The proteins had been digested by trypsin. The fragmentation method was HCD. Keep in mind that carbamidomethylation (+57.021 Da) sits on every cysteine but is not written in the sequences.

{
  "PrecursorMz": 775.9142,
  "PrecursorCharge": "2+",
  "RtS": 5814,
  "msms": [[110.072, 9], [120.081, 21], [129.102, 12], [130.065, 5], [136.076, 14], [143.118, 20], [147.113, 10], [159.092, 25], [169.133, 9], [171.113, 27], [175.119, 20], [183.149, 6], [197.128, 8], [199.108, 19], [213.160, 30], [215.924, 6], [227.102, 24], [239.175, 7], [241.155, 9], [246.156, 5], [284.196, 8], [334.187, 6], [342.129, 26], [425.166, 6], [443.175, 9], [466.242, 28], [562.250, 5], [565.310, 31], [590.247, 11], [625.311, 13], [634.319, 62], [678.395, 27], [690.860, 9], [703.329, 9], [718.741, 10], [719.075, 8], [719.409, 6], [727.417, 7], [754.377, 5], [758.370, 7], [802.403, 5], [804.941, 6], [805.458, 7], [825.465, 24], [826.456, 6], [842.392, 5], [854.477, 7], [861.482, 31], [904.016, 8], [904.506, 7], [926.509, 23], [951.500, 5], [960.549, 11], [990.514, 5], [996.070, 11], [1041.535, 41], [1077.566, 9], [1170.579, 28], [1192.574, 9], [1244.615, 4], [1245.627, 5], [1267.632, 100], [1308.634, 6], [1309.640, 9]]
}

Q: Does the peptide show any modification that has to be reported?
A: No, none to report.

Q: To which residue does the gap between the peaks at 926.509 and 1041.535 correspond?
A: The gap comes to 115.026. The residue that fits is aspartate (D), residue mass 115.027.

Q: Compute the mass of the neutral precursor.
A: 1549.814 Da, where the mass equals 2 times (m/z − 1.00728).

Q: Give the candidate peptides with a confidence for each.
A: GLLPEDTFIVGYAR 99%

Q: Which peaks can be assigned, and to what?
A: {"imm. F": 120.081, "imm. Y": 136.076, "a2": 143.118, "b2": 171.113, "y1": 175.119, "internal PE-CO": 199.108, "internal IV": 213.160, "internal PE": 227.102, "y2": 246.156, "b3": 284.196, "internal PED": 342.129, "internal PEDT": 443.175, "y4": 466.242, "y5": 565.310, "internal PEDTF": 590.247, "y11²⁺": 634.319, "y6": 678.395, "y12²⁺": 690.860, "internal PEDTFI": 703.329, "y7": 825.465, "y8": 926.509, "y9": 1041.535, "y10": 1170.579, "y11": 1267.632}